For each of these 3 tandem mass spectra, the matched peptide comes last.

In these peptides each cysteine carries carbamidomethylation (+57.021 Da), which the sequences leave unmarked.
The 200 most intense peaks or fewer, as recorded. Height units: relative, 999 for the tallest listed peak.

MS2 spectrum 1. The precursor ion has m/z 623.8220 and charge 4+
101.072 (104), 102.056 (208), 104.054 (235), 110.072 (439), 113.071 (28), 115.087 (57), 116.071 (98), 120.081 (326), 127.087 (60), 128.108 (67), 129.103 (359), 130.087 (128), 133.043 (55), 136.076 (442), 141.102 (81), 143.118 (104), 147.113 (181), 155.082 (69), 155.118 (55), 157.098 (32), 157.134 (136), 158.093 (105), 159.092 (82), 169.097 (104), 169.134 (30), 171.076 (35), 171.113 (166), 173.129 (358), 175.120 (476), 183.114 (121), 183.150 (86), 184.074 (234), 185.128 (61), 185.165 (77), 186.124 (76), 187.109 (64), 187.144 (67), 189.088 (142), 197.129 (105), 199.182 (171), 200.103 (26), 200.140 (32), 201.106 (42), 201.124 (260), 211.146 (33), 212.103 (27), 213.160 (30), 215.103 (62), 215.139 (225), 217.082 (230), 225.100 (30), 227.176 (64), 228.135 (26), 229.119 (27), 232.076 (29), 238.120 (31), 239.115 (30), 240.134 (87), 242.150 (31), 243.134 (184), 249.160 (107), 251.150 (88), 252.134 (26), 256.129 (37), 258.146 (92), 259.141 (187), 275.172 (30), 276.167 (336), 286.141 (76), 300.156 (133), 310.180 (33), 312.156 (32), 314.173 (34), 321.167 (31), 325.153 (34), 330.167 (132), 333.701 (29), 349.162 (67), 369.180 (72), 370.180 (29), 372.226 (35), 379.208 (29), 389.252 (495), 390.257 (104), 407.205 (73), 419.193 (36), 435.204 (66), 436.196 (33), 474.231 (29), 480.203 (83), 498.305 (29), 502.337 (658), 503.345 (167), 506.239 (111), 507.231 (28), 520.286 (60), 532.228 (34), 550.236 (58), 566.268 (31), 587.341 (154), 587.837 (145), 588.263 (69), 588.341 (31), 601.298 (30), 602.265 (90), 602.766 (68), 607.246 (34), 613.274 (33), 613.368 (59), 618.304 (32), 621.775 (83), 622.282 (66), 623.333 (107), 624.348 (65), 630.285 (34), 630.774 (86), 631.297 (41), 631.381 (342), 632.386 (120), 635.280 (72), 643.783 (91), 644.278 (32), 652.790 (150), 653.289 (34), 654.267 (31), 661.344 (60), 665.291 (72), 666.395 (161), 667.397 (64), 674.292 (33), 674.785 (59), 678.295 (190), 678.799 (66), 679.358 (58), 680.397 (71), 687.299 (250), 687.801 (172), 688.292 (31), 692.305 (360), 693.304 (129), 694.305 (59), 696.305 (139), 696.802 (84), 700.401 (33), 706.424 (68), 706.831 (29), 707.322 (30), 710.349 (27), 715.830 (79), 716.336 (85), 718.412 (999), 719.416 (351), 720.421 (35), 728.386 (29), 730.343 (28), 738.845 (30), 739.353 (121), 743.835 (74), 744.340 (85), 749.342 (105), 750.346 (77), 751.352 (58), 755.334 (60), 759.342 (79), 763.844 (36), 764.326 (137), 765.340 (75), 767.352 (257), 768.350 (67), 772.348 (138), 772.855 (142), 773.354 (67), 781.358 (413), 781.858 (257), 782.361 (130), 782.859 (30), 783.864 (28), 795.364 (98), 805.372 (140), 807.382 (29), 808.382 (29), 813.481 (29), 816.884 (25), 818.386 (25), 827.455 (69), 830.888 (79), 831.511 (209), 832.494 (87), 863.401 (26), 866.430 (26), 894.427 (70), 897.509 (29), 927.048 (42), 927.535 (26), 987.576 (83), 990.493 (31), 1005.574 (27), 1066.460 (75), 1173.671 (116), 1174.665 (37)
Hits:
  MPGGHSSIPSDHTSIGVLSELITR selected as M+1, probability 0.99
Modified residues: none | Elemental formula: C106H175N31O36S | Measured neutral mass: 2491.259 Da (M+1 peak) | Residues whose order the peaks leave open: M1-H5, P9-D11
Peaks accounted for: 175.120 -> y1 | 276.167 -> y2 | 389.252 -> y3 | 502.337 -> y4 | 631.381 -> y5 | 718.412 -> y6 | 987.576 -> y9 | 480.203 -> b5 | 654.267 -> b7 | 767.352 -> b8 | 1066.460 -> b11 | 602.265 -> b12^2 | 652.790 -> b13^2 | 696.305 -> b14^2 | 781.358 -> b16^2 | 830.888 -> b17^2 | 158.093 -> y1-17 | 259.141 -> y2-17 | 372.226 -> y3-17 | 186.124 -> y3-18^2 | 613.368 -> y5-18 | 700.401 -> y6-18 | 813.481 -> y7-18 | 749.342 -> b8-18 | 643.783 -> b13-18^2 | 687.299 -> b14-18^2 | 743.835 -> b15-18^2 | 772.348 -> b16-18^2 | 201.106 -> a2 | 739.353 -> a8 | 127.087 -> internal-PG-28 | 129.103 -> internal-GV-28 | 143.118 -> internal-IG-28 | 155.082 -> internal-PG | 157.098 -> internal-GV | 171.076 -> internal-TS-18 | 171.113 -> internal-IG | 173.129 -> internal-SI-28 | 183.114 -> internal-SI-18 | 183.150 -> internal-IP-28 | 185.165 -> internal-VL-28 | 187.144 -> internal-IT-28 | 189.088 -> internal-TS | 197.129 -> internal-IT-18 | 199.182 -> internal-LI-28 | 201.124 -> internal-SI | 211.146 -> internal-IP | 212.103 -> internal-PGG | 213.160 -> internal-VL | 215.139 -> internal-IT | 217.082 -> internal-SE | 225.100 -> internal-HS | 227.176 -> internal-LI | 239.115 -> internal-HT | 240.134 -> internal-SIG-18 | 243.134 -> internal-EL | 258.146 -> internal-SIG | 312.156 -> internal-LSE-18 | 330.167 -> internal-LSE | 349.162 -> internal-PGGH | 436.196 -> internal-PGGHS | 102.056 -> imm(E) | 104.054 -> imm(M) | 110.072 -> imm(H) | 390.257 -> y3 iso1 | 503.345 -> y4 iso1 | 602.766 -> b12^2 iso1 | 632.386 -> y5 iso1 | 653.289 -> b13^2 iso1 | 687.801 -> b14-18^2 iso1 | 696.802 -> b14^2 iso1 | 719.416 -> y6 iso1 | 720.421 -> y6 iso2 | 744.340 -> b15-18^2 iso1 | 750.346 -> b8-18 iso1 | 751.352 -> b8-18 iso2 | 768.350 -> b8 iso1 | 772.855 -> b16-18^2 iso1 | 773.354 -> b16-18^2 iso2 | 781.858 -> b16^2 iso1 | 782.361 -> b16^2 iso2 | 782.859 -> b16^2 iso3

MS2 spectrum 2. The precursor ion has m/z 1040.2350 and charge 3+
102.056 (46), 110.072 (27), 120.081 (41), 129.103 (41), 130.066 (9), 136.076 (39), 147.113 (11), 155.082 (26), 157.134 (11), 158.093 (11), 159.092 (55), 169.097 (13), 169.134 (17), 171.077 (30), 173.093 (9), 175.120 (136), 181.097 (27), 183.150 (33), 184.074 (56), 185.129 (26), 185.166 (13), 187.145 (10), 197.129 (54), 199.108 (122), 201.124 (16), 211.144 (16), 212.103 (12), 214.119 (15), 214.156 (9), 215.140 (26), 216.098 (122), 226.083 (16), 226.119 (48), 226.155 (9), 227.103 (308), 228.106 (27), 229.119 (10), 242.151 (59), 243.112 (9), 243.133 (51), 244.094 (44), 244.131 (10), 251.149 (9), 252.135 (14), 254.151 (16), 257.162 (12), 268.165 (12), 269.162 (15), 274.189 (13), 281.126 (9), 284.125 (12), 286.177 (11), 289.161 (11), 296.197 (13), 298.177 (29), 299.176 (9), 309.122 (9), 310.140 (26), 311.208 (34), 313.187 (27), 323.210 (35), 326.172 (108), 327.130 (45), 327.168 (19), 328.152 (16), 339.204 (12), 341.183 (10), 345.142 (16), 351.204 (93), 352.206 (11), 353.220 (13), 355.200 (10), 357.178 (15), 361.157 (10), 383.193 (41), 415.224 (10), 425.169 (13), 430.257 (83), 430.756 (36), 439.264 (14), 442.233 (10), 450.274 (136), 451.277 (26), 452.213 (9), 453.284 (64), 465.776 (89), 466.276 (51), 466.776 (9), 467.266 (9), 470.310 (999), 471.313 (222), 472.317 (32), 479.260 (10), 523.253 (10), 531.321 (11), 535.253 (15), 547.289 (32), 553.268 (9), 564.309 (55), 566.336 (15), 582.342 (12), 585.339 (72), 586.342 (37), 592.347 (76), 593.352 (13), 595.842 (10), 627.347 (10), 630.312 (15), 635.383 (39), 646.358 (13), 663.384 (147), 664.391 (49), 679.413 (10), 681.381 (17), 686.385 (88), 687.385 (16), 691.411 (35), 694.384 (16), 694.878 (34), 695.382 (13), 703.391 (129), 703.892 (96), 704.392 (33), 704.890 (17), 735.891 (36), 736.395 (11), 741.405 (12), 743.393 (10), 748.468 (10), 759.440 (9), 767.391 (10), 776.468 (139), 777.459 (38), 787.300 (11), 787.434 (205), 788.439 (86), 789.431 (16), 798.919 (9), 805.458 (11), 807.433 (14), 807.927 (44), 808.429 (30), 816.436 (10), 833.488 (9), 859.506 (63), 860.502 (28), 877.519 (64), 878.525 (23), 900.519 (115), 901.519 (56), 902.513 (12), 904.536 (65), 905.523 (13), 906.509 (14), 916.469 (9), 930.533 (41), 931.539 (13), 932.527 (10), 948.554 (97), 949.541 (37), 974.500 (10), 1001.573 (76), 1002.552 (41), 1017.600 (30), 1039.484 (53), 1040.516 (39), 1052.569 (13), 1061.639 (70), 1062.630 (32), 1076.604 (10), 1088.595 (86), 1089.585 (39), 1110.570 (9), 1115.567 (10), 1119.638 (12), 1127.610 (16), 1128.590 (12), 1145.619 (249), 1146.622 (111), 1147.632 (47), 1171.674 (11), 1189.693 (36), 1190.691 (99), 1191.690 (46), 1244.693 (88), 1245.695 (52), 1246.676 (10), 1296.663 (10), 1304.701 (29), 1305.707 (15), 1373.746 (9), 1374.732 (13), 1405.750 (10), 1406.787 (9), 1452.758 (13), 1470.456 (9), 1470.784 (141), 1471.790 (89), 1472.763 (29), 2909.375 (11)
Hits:
  AGIPPGVVNVITALENTPEVGSTLTTDPVVR selected as M+2, probability 0.90
  AGIPPGVVNVITALEN(deam)TPEVGSTLTTDPVVR selected as M+1, probability 0.05
The 1 Da shift has two readings: isotope or deamidation.
Modified residues: none | Elemental formula: C137H230N36O46 | Measured neutral mass: 3117.683 Da (M+2 peak) | Residues whose order the peaks leave open: A1-I3, P5-V7, T12-A13, L14-T17, P28-V29
Peaks accounted for for the leading candidate: 175.120 -> y1 | 274.189 -> y2 | 470.310 -> y4 | 585.339 -> y5 | 686.385 -> y6 | 787.434 -> y7 | 900.519 -> y8 | 1001.573 -> y9 | 1088.595 -> y10 | 1145.619 -> y11 | 1244.693 -> y12 | 1373.746 -> y13 | 1470.784 -> y14 | 735.891 -> y14^2 | 242.151 -> b3 | 339.204 -> b4 | 592.347 -> b7 | 691.411 -> b8 | 805.458 -> b9 | 904.536 -> b10 | 1017.600 -> b11 | 1189.693 -> b13 | 158.093 -> y1-17 | 257.162 -> y2-17 | 453.284 -> y4-17 | 1127.610 -> y11-18 | 1128.590 -> y11-17 | 564.309 -> y11-18^2 | 1452.758 -> y14-18 | 1171.674 -> b13-18 | 214.156 -> a3 | 311.208 -> a4 | 777.459 -> a9 | 155.082 -> internal-PG | 157.134 -> internal-AL-28 | 169.134 -> internal-PV-28 | 173.093 -> internal-TA | 181.097 -> internal-TP-18 | 183.150 -> internal-IP-28 | 185.129 -> internal-AL | 187.145 -> internal-IT-28 | 197.129 -> internal-PV | 199.108 -> internal-TP | 201.124 -> internal-EV-28 | 211.144 -> internal-IP | 214.119 -> internal-VN | 215.140 -> internal-IT | 216.098 -> internal-NT | 226.083 -> internal-EN-18 | 226.119 -> internal-VGS-18 | 227.103 -> internal-PE | 229.119 -> internal-EV | 243.133 -> internal-LE | 244.094 -> internal-EN | 244.131 -> internal-VGS | 252.135 -> internal-PPG | 254.151 -> internal-PGV | 268.165 -> internal-GIP | 286.177 -> internal-ITA | 296.197 -> internal-PVV | 310.140 -> internal-TPE-18 | 313.187 -> internal-VVN | 326.172 -> internal-PEV | 327.130 -> internal-ENT-18 | 328.152 -> internal-TPE | 345.142 -> internal-ENT | 351.204 -> internal-PPGV | 353.220 -> internal-PGVV | 357.178 -> internal-LEN | 383.193 -> internal-PEVG | 450.274 -> internal-PPGVV | 467.266 -> internal-PGVVN | 102.056 -> imm(E) | 228.106 -> internal-PE iso1 | 352.206 -> internal-PPGV iso1 | 451.277 -> internal-PPGVV iso1 | 471.313 -> y4 iso1 | 472.317 -> y4 iso2 | 586.342 -> y5 iso1 | 593.352 -> b7 iso1 | 687.385 -> y6 iso1 | 736.395 -> y14^2 iso1 | 788.439 -> y7 iso1 | 901.519 -> y8 iso1 | 1146.622 -> y11 iso1 | 1147.632 -> y11 iso2 | 1190.691 -> b13 iso1 | 1191.690 -> b13 iso2 | 1245.695 -> y12 iso1 | 1471.790 -> y14 iso1

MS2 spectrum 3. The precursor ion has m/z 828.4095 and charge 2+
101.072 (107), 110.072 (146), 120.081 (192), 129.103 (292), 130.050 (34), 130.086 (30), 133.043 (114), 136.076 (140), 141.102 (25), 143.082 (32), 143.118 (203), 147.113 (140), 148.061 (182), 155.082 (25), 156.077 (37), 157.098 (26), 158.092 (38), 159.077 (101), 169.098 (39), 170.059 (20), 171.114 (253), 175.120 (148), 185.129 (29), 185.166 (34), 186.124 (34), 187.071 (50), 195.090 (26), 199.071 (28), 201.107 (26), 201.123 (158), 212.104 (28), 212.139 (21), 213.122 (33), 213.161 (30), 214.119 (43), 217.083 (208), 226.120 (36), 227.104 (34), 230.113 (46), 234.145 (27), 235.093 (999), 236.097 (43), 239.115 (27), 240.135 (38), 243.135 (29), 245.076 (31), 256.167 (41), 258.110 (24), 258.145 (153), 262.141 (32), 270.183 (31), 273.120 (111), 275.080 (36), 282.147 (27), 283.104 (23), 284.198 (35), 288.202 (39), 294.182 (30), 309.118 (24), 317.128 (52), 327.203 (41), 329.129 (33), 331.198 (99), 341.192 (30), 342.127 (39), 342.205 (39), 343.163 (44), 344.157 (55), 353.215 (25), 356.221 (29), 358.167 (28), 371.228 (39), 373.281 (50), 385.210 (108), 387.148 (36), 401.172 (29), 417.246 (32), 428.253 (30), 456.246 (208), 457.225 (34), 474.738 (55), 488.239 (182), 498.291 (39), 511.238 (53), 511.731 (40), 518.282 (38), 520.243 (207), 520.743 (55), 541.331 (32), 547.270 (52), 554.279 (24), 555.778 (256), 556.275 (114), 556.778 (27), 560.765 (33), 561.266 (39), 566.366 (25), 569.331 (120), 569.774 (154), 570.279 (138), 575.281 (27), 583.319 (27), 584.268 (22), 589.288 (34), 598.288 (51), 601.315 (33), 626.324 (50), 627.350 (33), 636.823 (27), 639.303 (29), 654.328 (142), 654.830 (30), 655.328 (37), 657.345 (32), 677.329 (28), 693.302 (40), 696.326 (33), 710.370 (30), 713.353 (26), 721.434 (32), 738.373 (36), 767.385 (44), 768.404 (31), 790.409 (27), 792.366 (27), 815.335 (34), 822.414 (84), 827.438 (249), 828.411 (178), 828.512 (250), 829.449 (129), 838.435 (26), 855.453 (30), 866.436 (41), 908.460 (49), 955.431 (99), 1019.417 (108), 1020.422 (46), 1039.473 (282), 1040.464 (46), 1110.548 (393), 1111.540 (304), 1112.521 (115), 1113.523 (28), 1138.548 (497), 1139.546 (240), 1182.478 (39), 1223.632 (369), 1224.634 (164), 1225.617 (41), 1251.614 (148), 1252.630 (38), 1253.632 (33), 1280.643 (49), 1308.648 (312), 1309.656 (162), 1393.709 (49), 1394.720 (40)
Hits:
  TGNAGPRPACGVIGISQ(deam), probability 0.99
Modified residues: deamidation on Q17 | Elemental formula: C68H114N22O24S | Measured neutral mass: 1654.804 Da | Residues whose order the peaks leave open: T1-G2, P6-R7, P8-A9, C10-G11
Peaks accounted for: 148.061 -> y1 | 235.093 -> y2 | 518.282 -> y5 | 159.077 -> b2 | 273.120 -> b3 | 344.157 -> b4 | 401.172 -> b5 | 654.328 -> b7 | 822.414 -> b9 | 1039.473 -> b11 | 520.243 -> b11^2 | 1138.548 -> b12 | 569.774 -> b12^2 | 1251.614 -> b13 | 626.324 -> b13^2 | 1308.648 -> b14 | 130.050 -> y1-18 | 217.083 -> y2-18 | 657.345 -> y7-17 | 511.238 -> b11-18^2 | 511.731 -> b11-17^2 | 560.765 -> b12-18^2 | 561.266 -> b12-17^2 | 1110.548 -> a12 | 1223.632 -> a13 | 828.411 -> p^2 | 226.120 -> internal-AGP | 240.135 -> internal-GIS-18 | 258.145 -> internal-GIS | 270.183 -> internal-GVI | 284.198 -> internal-IGI | 317.128 -> internal-CGV | 327.203 -> internal-GVIG | 329.129 -> internal-PAC | 371.228 -> internal-IGIS | 639.303 -> internal-PRPACG | 133.043 -> imm(C(cam)) | 236.097 -> y2 iso1 | 520.743 -> b11^2 iso1 | 570.279 -> b12^2 iso1 | 655.328 -> b7 iso1 | 1139.546 -> b12 iso1 | 1224.634 -> a13 iso1 | 1309.656 -> b14 iso1

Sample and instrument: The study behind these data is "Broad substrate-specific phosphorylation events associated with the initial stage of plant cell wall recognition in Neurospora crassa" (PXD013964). In terms of species, the sample is from Neurospora crassa. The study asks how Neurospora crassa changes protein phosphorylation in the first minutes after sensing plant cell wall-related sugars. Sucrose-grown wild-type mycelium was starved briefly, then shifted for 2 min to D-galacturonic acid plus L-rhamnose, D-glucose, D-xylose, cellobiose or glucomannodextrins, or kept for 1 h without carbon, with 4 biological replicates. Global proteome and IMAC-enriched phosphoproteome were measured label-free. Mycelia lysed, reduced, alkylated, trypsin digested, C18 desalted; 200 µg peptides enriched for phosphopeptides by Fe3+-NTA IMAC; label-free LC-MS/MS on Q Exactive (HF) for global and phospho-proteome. The sample: strain: FGSC 2489; genotype: wild type; medium: Vogel's salts, pre-grown on 2% sucrose; treatment: D-xylose; dose: 2 mM; time: 2 minute. Protein cleavage by trypsin.